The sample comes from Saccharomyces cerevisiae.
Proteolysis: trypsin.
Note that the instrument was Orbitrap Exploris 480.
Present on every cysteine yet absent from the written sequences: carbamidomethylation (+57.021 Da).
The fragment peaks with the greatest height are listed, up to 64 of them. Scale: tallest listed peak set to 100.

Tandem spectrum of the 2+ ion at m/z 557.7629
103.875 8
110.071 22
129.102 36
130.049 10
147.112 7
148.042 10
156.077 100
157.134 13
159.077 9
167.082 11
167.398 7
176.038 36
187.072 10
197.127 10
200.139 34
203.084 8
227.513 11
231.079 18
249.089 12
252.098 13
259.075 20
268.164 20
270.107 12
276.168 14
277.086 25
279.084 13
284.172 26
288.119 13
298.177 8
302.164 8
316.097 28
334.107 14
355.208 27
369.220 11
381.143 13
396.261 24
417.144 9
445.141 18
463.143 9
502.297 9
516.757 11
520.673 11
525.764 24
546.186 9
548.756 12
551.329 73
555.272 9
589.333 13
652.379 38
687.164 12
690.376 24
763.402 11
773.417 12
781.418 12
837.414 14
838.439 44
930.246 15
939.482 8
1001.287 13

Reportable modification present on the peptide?
Yes - formylation on the N-terminus and oxidation on M1.

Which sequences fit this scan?
1) (+27.99)-M(+15.99)TGETPVAKH (prob. 0.90)

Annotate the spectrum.
y1 (156.077), y2 (284.172), y3 (355.208), y5 (551.329), y5²⁺ (276.168), y6 (652.379), y7 (781.418), y8 (838.439), y9 (939.482), b1 (176.038), b2 (277.086), b3 (334.107), y7-H2O (763.402), b2-H2O (259.075), b3-CH4SO (270.107), b3-H2O (316.097), b4-H2O (445.141), b5-H2O (546.186), a1 (148.042), a2 (249.089), p-CH4SO²⁺ (525.764), p-H2O²⁺ (548.756), internal TG (159.077), internal GE (187.072), internal PV (197.127), internal AK (200.139), internal PVA (268.164), internal TGE (288.119), internal TPV (298.177), internal PVAK (396.261), imm(H) (110.071)

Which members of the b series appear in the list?
b1, b2 and b3.